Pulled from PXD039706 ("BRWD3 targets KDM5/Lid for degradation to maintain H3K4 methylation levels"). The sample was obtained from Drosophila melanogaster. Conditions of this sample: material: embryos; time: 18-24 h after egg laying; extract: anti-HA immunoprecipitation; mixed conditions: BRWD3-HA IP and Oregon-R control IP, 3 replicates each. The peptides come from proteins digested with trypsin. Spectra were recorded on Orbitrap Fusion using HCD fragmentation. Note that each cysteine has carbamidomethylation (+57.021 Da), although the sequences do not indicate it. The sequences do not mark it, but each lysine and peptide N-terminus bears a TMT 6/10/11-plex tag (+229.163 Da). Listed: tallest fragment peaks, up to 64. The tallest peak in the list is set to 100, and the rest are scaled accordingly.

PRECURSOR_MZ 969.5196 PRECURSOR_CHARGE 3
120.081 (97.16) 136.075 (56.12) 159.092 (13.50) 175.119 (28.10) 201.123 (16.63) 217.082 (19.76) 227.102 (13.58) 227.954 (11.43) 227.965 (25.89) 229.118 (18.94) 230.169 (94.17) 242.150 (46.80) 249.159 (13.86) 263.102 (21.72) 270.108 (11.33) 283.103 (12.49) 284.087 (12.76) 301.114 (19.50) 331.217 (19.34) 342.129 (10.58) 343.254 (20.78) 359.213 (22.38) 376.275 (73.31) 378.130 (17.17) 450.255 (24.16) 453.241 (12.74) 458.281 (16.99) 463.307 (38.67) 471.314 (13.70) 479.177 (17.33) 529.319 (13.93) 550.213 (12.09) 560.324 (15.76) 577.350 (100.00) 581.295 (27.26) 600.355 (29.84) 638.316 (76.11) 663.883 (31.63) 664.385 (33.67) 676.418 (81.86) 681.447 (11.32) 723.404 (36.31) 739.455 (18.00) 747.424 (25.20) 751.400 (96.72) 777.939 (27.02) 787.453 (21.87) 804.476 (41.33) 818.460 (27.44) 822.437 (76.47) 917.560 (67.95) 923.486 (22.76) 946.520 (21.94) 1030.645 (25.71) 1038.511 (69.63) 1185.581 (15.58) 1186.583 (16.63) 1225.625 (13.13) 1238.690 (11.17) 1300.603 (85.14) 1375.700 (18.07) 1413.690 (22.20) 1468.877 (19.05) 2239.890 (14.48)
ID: EVAAFAQFGSDLDAATQQLLNRGVR
Match confidence: probable, 90%
Alternative assignments: none close
Elemental formula: C124[13C]4H205N36[15N]O40 | Monoisotopic mass: 2905.5249 Da | Matched intensity: 24% | Backbone bonds with an ion: 10 of 24 | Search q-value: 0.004 | Protein's organism: Drosophila melanogaster | Residues the ladder does not order: F8-D11, L12-D13, A14-V24
Peak labels:
  175.119 y1
  663.883 y12(2+)
  777.939 y14(2+)
  359.213 b1
  458.281 b2
  529.319 b3
  600.355 b4
  747.424 b5
  818.460 b6
  946.520 b7
  1238.690 y11-NH3
  331.217 a1
  120.081 immonium F
  230.169 tag ion
  664.385 y12(2+) 13C